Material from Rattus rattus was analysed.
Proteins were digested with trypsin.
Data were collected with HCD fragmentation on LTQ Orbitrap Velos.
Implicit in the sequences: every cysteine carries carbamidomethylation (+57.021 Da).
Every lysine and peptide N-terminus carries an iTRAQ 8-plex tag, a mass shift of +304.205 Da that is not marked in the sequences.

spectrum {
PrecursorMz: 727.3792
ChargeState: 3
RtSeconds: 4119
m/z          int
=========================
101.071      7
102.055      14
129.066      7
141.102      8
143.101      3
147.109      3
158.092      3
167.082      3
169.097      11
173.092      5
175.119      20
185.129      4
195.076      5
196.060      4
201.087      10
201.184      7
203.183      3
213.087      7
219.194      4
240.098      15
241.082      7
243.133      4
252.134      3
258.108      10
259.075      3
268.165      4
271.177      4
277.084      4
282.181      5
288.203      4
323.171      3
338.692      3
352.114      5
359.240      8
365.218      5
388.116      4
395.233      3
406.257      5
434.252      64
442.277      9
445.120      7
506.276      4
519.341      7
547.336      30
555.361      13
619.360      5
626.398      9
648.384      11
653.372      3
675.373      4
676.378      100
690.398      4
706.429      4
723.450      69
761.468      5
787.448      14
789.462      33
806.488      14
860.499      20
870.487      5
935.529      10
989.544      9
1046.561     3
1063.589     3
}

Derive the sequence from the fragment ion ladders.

Neutral mass 2179.116 Da (precursor m/z 727.3792, 3+).

y ladder, starting at 19.018 for water plus a proton, read from the C-terminus:
y1 175.119: +156.101 = R
y2 288.203: +113.084 = L/I
y3 359.240: +71.037 = A
y4 506.276: +147.036 = M(+15.99)
y5 619.360: +113.084 = L/I
y6 690.398: +71.038 = A
y7 787.448: +97.050 = P
Final y -> MH+: 1392.68 = residues not identified by this step

From the N-terminus, the b series, with one proton (1.007) as its origin:
b1 434.252: +433.245 = E with the terminal +304.21
b2 547.336: +113.084 = L/I
b3 676.378: +129.042 = E
b4 789.462: +113.084 = L/I
b5 860.499: +71.037 = A
b6 989.544: +129.045 = E

b 989.544 plus y 787.448 differs from the neutral mass plus two protons by 404.14 = residues not identified by this step

So far the sequence reads ELELAE{404.14}PALM(+15.99)ALR, with masses in place of the unread parts. L stands for leucine or isoleucine, which have the same mass.

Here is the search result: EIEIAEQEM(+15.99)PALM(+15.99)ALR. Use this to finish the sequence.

404.14: QEM(+15.99), 404.137 by calculation
The whole peptide comes to 2179.117 Da, against 2179.116 measured.

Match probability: 0.99
Matched peaks: 101.07 -> Imm-Q, 102.06 -> Imm-E, 141.10 -> int PA-CO, 158.09 -> y1-NH3, 169.10 -> int PA, 173.09 -> int AE-CO, 175.12 -> y1, 185.13 -> int IA, 201.09 -> int AE, 240.10 -> int EQ-H2O, 243.13 -> int IE, 258.11 -> int EQ, 259.08 -> int EM(+15.99)-H2O, 271.18 -> y2-NH3, 277.08 -> int EM(+15.99), 282.18 -> int PAL, 288.20 -> y2, 359.24 -> y3, 406.26 -> a1, 434.25 -> b1, 442.28 -> y4-CH4SO, 506.28 -> y4, 519.34 -> a2, 547.34 -> b2, 555.36 -> y5-CH4SO, 619.36 -> y5, 626.40 -> y6-CH4SO, 648.38 -> a3, 676.38 -> b3, 690.40 -> y6, 723.45 -> y7-CH4SO, 761.47 -> a4, 787.45 -> y7, 789.46 -> b4, 860.50 -> b5, 870.49 -> y8-CH4SO, 989.54 -> b6